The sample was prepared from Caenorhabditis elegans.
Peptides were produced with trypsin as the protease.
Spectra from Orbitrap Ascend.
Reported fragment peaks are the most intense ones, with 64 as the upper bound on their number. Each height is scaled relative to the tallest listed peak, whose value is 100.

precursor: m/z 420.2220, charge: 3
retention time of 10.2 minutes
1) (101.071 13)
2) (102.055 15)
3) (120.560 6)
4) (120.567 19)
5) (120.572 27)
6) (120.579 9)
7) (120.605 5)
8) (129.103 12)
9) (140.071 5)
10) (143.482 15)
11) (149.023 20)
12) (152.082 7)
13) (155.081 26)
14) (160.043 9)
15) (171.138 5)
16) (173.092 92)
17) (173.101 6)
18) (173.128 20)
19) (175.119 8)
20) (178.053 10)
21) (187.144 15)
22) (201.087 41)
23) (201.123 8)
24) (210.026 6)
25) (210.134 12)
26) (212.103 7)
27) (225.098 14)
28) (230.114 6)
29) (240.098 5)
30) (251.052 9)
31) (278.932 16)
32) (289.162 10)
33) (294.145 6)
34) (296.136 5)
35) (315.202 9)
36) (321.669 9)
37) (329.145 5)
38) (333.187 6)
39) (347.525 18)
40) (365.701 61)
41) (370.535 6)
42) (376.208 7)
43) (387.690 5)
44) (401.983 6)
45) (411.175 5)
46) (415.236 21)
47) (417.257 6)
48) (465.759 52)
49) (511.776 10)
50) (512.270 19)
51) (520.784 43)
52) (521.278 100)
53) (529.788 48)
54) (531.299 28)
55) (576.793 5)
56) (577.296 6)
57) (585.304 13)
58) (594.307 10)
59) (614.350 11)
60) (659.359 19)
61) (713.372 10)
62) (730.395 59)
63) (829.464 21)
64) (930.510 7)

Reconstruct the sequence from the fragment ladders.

The precursor ion at m/z 420.2220 carries charge 3+, so its neutral mass is 1257.644 Da.

Take water plus a proton (19.018) as the start and read the y series from the C-terminus:
y1 175.119: +156.101 = R
y2 289.162: +114.043 = N
y3 417.257: +128.095 = K
y4 531.299: +114.042 = N
y5 659.359: +128.060 = Q
y6 730.395: +71.036 = A
y7 829.464: +99.069 = V
y8 930.510: +101.046 = T
What remains between the final y ion and the whole peptide (MH+)? 328.14 = a gap of unknown composition

Reading the b ions from the N-terminus, with a proton (1.007) as the start:
b2 201.087: +200.080 = tentatively A + E, order unknown
b3 329.145: +128.058 = Q

That gives <gap 200.080>QTVAQNKNR; these steps do not settle the rest.

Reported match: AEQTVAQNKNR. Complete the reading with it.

The gap of 200.080 is AE, calculated 200.080.
Peptide mass: 1257.643 Da (calculated).

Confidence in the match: 99%
Fragment ions: Imm-Q (101.07) | Imm-E (102.06) | a2 (173.09) | int TV-CO (173.13) | y1 (175.12) | b2 (201.09) | int TV (201.12) | int QT-H2O (212.10) | int QT (230.11) | y2 (289.16) | y5-NH3²⁺ (321.67) | b3 (329.15) | y6²⁺ (365.70) | y7²⁺ (415.24) | y3 (417.26) | y8²⁺ (465.76) | y9-H2O²⁺ (520.78) | y9-NH3²⁺ (521.28) | y9²⁺ (529.79) | y4 (531.30) | y10-H2O²⁺ (585.30) | y10²⁺ (594.31) | y5 (659.36) | y6-NH3 (713.37) | y6 (730.40) | y7 (829.46) | y8 (930.51)